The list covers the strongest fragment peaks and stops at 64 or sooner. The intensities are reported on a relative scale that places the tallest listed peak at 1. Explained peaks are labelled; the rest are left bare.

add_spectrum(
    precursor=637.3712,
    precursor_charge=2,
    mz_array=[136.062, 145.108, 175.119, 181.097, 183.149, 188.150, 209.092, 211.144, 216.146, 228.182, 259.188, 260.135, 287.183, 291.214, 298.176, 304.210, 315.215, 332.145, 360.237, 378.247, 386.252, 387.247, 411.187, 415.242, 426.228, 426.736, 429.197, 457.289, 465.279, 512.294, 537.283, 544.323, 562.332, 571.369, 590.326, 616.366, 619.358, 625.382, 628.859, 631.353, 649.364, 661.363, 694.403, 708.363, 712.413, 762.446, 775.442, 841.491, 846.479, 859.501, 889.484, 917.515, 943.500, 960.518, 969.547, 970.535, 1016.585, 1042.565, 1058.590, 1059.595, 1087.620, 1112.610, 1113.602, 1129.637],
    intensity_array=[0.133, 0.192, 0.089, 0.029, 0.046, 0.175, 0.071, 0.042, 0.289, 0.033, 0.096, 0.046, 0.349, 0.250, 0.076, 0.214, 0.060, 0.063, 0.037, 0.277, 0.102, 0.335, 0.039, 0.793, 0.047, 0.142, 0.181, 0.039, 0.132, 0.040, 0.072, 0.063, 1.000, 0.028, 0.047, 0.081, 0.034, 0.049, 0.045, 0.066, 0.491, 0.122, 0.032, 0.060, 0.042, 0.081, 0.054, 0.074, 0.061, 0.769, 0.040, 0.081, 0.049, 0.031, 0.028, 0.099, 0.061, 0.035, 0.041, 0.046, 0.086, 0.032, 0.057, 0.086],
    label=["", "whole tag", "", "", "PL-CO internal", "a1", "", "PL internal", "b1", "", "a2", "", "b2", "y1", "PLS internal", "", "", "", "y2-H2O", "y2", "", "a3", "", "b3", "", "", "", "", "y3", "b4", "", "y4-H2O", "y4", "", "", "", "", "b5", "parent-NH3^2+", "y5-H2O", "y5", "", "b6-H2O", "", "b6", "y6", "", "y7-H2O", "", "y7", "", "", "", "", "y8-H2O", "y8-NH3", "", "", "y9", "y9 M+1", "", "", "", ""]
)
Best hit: [iTRAQ4plex]-AAQPLSPSSK[iTRAQ4plex]
Estimated probability: 99%
PTMs: an iTRAQ 4-plex tag on the N-terminus and an iTRAQ 4-plex tag on K10
Chemical formula: C50[13C]6H96N14[15N]2O17
Monoisotopic mass: 1272.7281 Da
Precursor mass error: -0.2 ppm
Share of listed intensity explained: 72%
Backbone bonds with an ion: 9 of 9
Protein: Sperm-associated microtubule inner protein 5 (Spmip5, Q9CQT6)
Species: Mus musculus
Residues the ladder does not order: none

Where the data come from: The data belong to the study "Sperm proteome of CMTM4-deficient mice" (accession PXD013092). The biological source of the sample is Mus musculus. The sample: material: sperm; itraq mix: Cmtm4 knockout and wild type. Protein cleavage by trypsin. These spectra were measured on Q Exactive.